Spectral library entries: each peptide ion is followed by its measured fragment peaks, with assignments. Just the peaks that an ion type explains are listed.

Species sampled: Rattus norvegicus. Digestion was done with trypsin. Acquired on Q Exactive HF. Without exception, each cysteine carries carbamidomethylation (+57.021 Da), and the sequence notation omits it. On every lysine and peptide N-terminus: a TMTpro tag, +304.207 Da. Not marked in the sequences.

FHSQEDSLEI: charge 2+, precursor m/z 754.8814
110.071|19 (immonium H)
120.081|4 (immonium F)
216.098|7 (int. SQ)
243.134|14 (y2-H2O)
305.215|9 (tag ion)
345.141|3 (int. SQE)
424.288|5 (a1)
452.283|23 (b1)
460.167|3 (int. SQED)
467.241|16 (b5²⁺)
561.347|14 (a2)
589.342|47 (b2)
648.380|7 (a3)
658.364|11 (b3-H2O)
676.374|30 (b3)
776.438|12 (a4)
786.422|24 (b4-H2O)
804.432|34 (b4)
915.466|5 (b5-H2O)
933.474|6 (b5)
1030.491|15 (b6-H2O)
1048.502|92 (b6)
1107.539|21 (a7)
1117.523|100 (b7-H2O)
1135.534|67 (b7)
1220.624|8 (a8)
1230.608|12 (b8-H2O)
1248.618|6 (b8)
1377.662|5 (b9)
Est. probability: 99%

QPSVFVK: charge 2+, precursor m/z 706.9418
120.081|9 (immonium F)
284.160|9 (int. PSV)
305.214|38 (tag ion)
405.278|35 (a1)
431.229|11 (int. PSVF)
433.273|100 (b1)
451.320|60 (y1)
550.388|21 (y2)
617.358|15 (b3)
688.432|9 (a4)
697.457|39 (y3)
716.427|21 (b4)
796.525|11 (y4)
863.495|20 (b5)
883.557|6 (y5)
962.559|12 (b6)
980.610|83 (y6)
1412.878|65 (parent)
Est. probability: 99%

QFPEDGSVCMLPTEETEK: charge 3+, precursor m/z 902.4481
120.081|5 (immonium F)
199.108|6 (int. PT)
292.079|5 (int. CM)
305.215|8 (tag ion)
342.130|7 (int. PED)
399.151|5 (int. PEDG)
433.273|17 (b1)
451.320|25 (y1)
457.192|5 (int. PTEE)
580.338|48 (b2)
681.411|24 (y3)
806.437|19 (b4)
810.453|18 (y4)
921.465|27 (b5)
939.497|12 (y5)
978.486|18 (b6)
1037.522|6 (a7)
1040.544|10 (y6)
1047.507|51 (b7-H2O)
1065.518|35 (b7)
1119.586|12 (y7-H2O)
1137.597|100 (y7)
1146.576|21 (b8-H2O)
1164.587|33 (b8)
1250.683|8 (y8)
1324.617|17 (b9)
1455.658|12 (b10)
1568.742|9 (b11)
Est. probability: 99%